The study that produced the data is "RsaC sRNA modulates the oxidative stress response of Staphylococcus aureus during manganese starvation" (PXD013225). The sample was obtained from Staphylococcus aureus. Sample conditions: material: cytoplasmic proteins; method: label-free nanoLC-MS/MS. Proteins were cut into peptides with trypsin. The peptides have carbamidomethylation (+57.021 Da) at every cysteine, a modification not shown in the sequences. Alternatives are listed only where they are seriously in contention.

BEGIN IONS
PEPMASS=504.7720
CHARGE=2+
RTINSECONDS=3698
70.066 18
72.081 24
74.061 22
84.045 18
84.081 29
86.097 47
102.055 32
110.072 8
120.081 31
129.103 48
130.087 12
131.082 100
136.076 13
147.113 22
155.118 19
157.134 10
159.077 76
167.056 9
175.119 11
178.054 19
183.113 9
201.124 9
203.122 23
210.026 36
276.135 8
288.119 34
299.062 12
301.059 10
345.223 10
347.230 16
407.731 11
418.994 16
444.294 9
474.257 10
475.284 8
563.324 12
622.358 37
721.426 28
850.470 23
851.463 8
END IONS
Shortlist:
1. SAEVFQTVK | very strong, 99%
Modified residues: none
Theoretical neutral mass: 1007.5288 Da
Precursor mass error: +0.7 ppm
Intensity explained: 65%
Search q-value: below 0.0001
Precursor neutral mass: 1007.529 Da
Residues whose order the peaks leave open: S1-A2, T7-V8
Peak annotations:
immonium V	72.081
immonium T	74.061
immonium E-H2O	84.045
immonium K-NH3	84.081
immonium E	102.055
immonium F	120.081
y(1)-H2O+	129.103
y(1)-NH3+	130.087
a(2)+	131.082
y(1)+	147.113
b(2)+	159.077
int. TV-H2O	183.113
int. TV	201.124
int. FQ	276.135
b(3)+	288.119
y(3)+	347.230
y(4)+	475.284
y(5)+	622.358
y(6)+	721.426
y(7)+	850.470